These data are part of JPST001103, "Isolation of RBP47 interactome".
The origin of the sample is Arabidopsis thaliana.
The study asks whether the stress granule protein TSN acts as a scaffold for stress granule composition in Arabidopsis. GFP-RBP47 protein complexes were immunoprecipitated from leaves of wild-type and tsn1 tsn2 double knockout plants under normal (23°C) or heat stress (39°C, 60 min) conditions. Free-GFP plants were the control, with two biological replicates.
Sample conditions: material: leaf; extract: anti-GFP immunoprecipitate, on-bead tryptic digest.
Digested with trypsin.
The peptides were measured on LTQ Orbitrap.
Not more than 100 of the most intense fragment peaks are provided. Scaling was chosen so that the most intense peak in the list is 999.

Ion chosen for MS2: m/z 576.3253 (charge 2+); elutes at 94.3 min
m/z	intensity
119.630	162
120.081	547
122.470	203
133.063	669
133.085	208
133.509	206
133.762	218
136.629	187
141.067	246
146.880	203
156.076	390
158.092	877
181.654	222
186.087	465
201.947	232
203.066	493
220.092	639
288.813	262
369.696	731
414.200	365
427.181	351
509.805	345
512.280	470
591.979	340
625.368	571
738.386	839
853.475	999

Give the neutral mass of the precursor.
Neutral mass: 1150.636 Da; formula: (m/z − 1.00728) × 2.

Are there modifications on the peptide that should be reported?
No, nothing to report.

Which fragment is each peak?
156.076: y1 +H; 512.280: y4 +DKL; 625.368: y5 +L; 853.475: y7 +DI; 186.087: b2 +NA; 414.200: b4 +LD; 158.092: a2

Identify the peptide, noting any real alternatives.
NALDILDKLH
Estimated confidence: firm
Other contenders: none in contention